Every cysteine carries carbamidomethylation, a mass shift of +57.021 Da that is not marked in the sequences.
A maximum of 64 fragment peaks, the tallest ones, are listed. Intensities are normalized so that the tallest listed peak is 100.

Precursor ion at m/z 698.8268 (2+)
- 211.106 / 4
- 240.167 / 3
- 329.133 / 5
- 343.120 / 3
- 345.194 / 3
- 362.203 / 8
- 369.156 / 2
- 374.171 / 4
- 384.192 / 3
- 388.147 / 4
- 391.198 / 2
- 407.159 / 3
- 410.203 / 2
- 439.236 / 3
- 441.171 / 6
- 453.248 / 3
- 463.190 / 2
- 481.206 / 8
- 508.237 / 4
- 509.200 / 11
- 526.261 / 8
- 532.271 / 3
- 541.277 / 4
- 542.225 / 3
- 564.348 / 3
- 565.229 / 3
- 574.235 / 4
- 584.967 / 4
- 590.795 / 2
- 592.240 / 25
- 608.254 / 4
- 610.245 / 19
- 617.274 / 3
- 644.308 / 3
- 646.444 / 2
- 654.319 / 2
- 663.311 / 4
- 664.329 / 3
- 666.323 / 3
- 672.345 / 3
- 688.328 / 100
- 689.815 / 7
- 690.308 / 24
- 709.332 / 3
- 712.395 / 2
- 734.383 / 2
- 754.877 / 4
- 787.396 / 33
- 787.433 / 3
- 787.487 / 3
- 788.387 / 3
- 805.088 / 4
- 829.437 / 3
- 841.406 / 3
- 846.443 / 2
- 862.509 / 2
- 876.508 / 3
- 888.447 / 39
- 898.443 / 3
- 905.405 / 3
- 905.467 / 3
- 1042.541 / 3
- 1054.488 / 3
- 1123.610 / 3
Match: (-17.03)-QSFYTVYYNTK (99%)
Modifications: cyclisation to pyroglutamate on the N-terminus | Elemental formula: C67H89N13O20 | Mass error: +3.1 ppm | Explained intensity: 66% | Bonds covered: 5 of 10
Matched peaks: {"y3": 362.203, "a4": 481.206, "y4-NH3": 508.237, "b4": 509.200, "y8++": 526.261, "internal-YYNT": 542.225, "y9-H2O++": 590.795, "b5-H2O": 592.240, "b5": 610.245, "y5": 688.328, "parent-H2O++": 689.815, "parent-NH3++": 690.308, "b6": 709.332, "y6": 787.396, "y7": 888.447}

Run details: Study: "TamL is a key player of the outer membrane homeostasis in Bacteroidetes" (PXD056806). The biological material was derived from Flavobacterium johnsoniae. Sample details: medium: CYE medium. Proteins were proteolysed with trypsin. MS used: timsTOF Pro.